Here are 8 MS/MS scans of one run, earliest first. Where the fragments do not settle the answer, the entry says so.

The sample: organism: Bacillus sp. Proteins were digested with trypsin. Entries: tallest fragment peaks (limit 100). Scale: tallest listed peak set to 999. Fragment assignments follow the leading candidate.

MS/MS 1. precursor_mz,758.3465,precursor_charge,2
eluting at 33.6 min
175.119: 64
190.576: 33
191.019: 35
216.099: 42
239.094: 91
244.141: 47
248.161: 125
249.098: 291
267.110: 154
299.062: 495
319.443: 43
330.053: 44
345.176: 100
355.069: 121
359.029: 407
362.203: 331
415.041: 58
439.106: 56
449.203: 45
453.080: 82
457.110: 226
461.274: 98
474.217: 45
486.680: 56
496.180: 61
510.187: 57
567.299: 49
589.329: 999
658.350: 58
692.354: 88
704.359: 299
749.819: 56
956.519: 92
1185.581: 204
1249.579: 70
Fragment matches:
175.119,y1
1249.579,y11
267.110,b2
496.180,b4
956.519,y9-64
1185.581,y11-64
249.098,b2-18
749.819,precursor-17^2+
Matches:
  EHNDTNILAM[Oxidation]GER (confidence 70%)
  other (confidence 30%)

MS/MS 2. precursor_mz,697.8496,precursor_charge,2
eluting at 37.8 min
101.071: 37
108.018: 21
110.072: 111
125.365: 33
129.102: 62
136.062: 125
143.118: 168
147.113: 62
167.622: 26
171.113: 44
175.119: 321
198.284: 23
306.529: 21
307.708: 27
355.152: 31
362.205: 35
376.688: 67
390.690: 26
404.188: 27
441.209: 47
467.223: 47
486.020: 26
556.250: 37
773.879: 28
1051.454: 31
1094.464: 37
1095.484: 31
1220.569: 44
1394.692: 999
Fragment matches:
175.119,y1
467.223,y3
376.688,y5^2+
441.209,y6^2+
556.250,y8^2+
171.113,b2
1220.569,b10
1094.464,y8-17
143.118,a2
1394.692,precursor
Matches:
  GLITEEERYER (confidence 90%)
Chemical formula: C59H95N17O22
Precursor mass error: +0.6 ppm
Cleavages seen: 6 of 10

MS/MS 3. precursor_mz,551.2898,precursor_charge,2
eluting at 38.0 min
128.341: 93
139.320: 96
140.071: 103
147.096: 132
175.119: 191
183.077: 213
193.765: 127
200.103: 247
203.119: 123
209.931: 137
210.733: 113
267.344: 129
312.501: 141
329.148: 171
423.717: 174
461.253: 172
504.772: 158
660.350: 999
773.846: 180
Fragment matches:
175.119,y1
660.350,y6
200.103,b2
329.148,b3
183.077,b2-17
Matches:
  AQEIPVTGMR (confidence 80%)
  other (confidence 20%)

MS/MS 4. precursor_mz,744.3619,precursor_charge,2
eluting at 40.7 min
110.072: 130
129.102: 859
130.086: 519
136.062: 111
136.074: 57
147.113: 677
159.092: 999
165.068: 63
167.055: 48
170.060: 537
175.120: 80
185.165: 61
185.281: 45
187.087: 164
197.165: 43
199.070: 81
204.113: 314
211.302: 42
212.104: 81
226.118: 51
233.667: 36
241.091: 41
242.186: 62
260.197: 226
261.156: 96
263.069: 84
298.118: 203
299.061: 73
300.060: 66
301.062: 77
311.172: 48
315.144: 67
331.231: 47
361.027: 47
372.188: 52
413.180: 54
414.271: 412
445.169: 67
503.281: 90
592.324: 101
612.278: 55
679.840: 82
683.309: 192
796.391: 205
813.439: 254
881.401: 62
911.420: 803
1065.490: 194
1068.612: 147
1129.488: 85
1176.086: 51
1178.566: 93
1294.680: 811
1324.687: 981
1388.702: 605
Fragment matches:
147.113,y1
261.156,y2
503.281,y4
813.439,y7
315.144,b2
129.102,y1-18
130.086,y1-17
372.188,y3-18
298.118,b2-17
311.172,int. PNV
159.092,Imm-W
Matches:
  WQEGSSPNVLENK (confidence 80%)
  other (confidence 20%)

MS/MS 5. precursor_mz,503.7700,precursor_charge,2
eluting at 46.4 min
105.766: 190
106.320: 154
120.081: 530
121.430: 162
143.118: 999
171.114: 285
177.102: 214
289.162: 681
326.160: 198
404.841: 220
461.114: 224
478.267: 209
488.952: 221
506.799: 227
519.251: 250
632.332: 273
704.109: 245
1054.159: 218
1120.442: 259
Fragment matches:
289.162,y2
519.251,y4
632.332,y5
171.114,b2
143.118,a2
120.081,Imm-F
Matches:
  GLGFITENR (confidence 80%)
  other (confidence 20%)

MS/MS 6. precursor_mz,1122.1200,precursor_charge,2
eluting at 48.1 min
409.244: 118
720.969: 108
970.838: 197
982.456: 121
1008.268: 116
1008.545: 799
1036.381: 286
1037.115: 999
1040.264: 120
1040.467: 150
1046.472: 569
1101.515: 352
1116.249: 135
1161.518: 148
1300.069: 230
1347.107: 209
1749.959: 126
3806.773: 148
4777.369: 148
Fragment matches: -
Matches: unknown

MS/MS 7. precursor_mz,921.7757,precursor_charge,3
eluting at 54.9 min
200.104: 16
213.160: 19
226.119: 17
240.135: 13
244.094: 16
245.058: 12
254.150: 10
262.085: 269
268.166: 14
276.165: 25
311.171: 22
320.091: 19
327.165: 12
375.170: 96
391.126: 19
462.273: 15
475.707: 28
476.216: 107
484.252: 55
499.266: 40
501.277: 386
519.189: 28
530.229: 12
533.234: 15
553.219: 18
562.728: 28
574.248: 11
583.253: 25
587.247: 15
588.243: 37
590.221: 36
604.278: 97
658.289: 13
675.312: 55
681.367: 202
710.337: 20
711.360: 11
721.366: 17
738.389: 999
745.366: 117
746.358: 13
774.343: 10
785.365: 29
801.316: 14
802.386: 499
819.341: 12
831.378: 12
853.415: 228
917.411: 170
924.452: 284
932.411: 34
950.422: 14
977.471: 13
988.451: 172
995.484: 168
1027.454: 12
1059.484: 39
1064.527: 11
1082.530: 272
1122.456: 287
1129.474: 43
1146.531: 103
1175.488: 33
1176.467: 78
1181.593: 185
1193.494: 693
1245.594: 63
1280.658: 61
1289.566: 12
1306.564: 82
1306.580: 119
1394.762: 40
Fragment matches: -
Matches: no peptide assigned

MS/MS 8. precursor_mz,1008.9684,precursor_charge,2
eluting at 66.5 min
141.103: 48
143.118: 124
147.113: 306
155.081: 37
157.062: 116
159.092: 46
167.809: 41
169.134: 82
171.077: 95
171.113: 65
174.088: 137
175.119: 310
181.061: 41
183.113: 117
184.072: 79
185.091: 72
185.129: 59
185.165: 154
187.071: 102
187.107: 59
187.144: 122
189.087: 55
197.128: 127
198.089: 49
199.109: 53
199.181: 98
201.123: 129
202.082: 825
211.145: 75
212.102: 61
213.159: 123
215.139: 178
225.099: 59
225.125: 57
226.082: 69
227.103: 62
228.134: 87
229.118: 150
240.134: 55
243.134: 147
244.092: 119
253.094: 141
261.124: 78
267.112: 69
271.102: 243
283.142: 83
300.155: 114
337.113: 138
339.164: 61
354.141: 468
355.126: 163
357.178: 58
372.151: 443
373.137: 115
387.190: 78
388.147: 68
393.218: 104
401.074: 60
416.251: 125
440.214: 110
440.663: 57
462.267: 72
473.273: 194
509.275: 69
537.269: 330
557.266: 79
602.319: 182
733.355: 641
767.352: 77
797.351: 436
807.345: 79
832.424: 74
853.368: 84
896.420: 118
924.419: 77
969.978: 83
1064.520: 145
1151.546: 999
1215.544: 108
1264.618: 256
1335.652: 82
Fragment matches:
147.113,y1
393.218,y3
537.269,y5
797.351,y7
896.420,y8
1215.544,y11
202.082,b2
416.251,y4-64
473.273,y5-64
602.319,y6-64
733.355,y7-64
832.424,y8-64
1151.546,y11-64
184.072,b2-18
271.102,b3-18
372.151,b4-18
373.137,b4-17
174.088,a2
300.155,int. IDA
387.190,int. DALS
Matches:
  NSSTIDALSTMVMEGSM[Oxidation]VK (confidence 90%)
Chemical formula: C81H141N21O32S3
Precursor mass error: +0.4 ppm
Cleavages seen: 7 of 18